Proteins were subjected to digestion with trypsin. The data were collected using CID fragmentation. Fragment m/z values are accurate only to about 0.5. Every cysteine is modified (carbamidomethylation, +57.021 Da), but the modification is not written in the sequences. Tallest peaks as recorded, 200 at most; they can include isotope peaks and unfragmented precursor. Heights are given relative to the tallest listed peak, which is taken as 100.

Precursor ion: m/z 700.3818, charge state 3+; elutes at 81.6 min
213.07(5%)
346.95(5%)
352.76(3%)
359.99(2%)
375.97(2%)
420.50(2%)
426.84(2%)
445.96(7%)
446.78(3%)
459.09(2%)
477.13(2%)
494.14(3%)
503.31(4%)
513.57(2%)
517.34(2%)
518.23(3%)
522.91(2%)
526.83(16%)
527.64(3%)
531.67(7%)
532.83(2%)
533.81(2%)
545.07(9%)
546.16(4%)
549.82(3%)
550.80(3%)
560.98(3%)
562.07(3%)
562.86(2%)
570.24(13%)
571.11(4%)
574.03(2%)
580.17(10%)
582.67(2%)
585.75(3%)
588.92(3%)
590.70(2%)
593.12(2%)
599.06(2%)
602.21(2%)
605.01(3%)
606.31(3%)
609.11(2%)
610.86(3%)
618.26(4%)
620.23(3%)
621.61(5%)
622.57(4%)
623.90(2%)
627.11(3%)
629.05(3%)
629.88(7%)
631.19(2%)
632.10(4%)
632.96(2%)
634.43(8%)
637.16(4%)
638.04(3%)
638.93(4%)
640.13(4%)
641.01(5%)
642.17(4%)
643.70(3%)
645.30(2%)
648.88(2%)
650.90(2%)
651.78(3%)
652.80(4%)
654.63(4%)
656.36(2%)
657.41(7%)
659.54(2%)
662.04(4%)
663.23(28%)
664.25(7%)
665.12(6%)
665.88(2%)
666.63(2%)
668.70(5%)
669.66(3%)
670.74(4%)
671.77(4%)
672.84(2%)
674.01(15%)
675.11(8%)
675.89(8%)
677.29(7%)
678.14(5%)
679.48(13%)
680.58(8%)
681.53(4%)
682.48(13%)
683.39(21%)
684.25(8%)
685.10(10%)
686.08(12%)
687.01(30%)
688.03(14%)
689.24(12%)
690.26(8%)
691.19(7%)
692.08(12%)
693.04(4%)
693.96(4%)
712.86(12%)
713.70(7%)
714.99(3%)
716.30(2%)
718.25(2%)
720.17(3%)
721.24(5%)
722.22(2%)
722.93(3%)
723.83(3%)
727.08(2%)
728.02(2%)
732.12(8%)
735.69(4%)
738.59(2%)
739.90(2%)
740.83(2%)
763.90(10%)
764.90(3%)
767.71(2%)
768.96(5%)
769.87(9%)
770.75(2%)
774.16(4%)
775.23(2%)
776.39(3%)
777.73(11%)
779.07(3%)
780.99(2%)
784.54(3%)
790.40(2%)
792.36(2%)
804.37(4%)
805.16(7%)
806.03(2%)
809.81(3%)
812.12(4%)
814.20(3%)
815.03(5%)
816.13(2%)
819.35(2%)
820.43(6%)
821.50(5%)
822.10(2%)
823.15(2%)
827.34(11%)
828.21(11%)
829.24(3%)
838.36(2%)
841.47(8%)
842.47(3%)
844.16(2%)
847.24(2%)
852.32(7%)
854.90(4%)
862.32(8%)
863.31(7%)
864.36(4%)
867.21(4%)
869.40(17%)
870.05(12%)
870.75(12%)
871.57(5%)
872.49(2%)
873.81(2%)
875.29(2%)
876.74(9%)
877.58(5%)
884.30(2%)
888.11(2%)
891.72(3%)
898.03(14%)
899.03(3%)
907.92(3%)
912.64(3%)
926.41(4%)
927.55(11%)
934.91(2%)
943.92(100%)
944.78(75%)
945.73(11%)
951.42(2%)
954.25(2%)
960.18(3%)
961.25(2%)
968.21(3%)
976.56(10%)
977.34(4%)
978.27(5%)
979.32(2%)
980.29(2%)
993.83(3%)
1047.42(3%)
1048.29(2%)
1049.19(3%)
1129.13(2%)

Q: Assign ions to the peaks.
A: y10 2+ = 526.83 | y11 2+ = 570.24 | y14 2+ = 769.87 | y16 2+ = 862.32 | y17 2+ = 943.92 | b14 2+ = 777.73 | b15 2+ = 827.34

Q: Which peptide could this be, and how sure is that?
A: LVYDALVWSSLHGLVVGDR
Confidence: almost certain, 99%
Could also be: none close

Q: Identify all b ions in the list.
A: b14 and b15.